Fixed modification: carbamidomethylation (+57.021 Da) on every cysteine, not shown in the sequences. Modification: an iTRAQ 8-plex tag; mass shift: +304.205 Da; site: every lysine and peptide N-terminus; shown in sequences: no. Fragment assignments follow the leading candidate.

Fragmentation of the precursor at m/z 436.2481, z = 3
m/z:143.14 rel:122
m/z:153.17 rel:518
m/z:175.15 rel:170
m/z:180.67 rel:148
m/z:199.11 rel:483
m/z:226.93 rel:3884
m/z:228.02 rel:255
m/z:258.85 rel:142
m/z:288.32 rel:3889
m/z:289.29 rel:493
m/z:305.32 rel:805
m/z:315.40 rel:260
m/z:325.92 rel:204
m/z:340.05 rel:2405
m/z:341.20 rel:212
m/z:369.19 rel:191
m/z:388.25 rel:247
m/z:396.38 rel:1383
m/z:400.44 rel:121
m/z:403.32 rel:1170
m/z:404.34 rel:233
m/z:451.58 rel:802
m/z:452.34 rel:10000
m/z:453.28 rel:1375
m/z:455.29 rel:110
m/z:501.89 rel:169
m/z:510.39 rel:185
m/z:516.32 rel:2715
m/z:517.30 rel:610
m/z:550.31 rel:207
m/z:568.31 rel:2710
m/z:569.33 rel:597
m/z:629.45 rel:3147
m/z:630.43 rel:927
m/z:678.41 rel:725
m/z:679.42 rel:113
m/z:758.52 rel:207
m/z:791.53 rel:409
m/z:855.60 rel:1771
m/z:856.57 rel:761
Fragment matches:
y1 175.15
b1(2+) 226.93
y2 288.32
y5(2+) 315.40
b3(2+) 340.05
b4(2+) 396.38
y3 403.32
y3 M+1 404.34
b1 452.34
b1 M+1 453.28
y4 516.32
y4 M+1 517.30
y5 629.45
y5 M+1 630.43
b3 678.41
b3 M+1 679.42
y6 758.52
b4 791.53
y7 855.60
y7 M+1 856.57
Possible peptides:
#1 M[Oxidation]PELIDIR - near certain
Formula: C50[13C]7H99N14[15N]O17S; Theoretical neutral mass: 1305.7269 Da; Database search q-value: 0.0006; Source protein: Long-chain-fatty-acid--CoA ligase 1 (Acsl1, P18163); Residues: 12-19; Observed mass: 1305.722 Da; Order not fixed by the main ion series: none

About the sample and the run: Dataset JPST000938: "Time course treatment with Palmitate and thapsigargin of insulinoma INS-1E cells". Sampled organism(s): Rattus rattus. Sample details: material: INS-1E insulinoma cells; strain: INS-1E. For digestion, trypsin was used. The measurements used LTQ Orbitrap Velos as the mass spectrometer and CID for fragmentation. MS2 resolution: low (0.5 m/z tolerance).